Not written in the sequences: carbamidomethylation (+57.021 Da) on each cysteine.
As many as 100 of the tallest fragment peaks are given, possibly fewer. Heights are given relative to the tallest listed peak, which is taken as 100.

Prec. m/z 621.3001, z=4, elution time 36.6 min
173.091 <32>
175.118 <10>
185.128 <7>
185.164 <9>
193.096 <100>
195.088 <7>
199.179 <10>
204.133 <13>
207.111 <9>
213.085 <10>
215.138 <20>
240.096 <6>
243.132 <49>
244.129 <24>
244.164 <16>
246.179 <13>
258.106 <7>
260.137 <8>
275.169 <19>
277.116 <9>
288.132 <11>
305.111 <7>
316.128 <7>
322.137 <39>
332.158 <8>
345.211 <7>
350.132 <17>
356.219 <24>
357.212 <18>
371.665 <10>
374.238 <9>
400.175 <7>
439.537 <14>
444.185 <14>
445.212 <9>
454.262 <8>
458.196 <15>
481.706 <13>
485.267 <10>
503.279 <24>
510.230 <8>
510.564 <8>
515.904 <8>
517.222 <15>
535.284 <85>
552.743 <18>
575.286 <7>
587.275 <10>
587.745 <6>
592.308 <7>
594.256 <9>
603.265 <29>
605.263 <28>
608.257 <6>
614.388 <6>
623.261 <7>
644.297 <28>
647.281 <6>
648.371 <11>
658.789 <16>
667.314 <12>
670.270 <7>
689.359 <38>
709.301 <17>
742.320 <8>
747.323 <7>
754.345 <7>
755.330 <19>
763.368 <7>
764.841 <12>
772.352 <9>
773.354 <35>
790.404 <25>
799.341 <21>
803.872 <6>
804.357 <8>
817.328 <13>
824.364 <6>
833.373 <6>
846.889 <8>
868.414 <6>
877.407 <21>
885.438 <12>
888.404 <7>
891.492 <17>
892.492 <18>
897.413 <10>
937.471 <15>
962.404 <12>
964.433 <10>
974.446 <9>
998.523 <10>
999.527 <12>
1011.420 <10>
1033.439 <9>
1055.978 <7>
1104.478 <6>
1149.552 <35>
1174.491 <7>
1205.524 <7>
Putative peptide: KTAAYGHFGREDPDFTWEQVK (confidence 0.99)
Modified residues: none
Calculated mass: 2481.1713 Da
Precursor error: -0.0 ppm
Share of listed intensity explained: 33%
Bond coverage: 12 of 20
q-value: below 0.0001
From protein: S-adenosylmethionine synthase (PHATRDRAFT_bd913, B7S466)
Location: 362-382
Taxon: Phaeodactylum tricornutum
Stretches of unproven order: K1-A4, G9-D12, P13-D14, V20-K21
Fragment annotation:
* 535.284 = b5
* 689.359 = y5
* 773.354 = b14++
* 1149.552 = y9
* 790.404 = y6
* 503.279 = y4
* 244.129 = internal-TAA
* 877.407 = y14++
* 357.212 = y3-NH3
* 937.471 = y7
* 458.196 = internal-GRED
* 444.185 = internal-WEQ
* 246.179 = y2
* 667.314 = b12++
* 764.841 = b14-NH3++
* 485.267 = y4-H2O
* 897.413 = b16++
* 374.238 = y3
* 445.212 = b12+++
* 974.446 = y16++
* 846.889 = b15++
* 515.904 = b14+++
* 888.404 = b16-H2O++
* 592.308 = b6
* 1055.978 = y17++
* 647.281 = internal-PDFTW
* 803.872 = y13++

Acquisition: The specimen is from Phaeodactylum tricornutum. Conditions of this sample: material: cells. Proteins were digested with trypsin. Note that the instrument was Q Exactive Plus.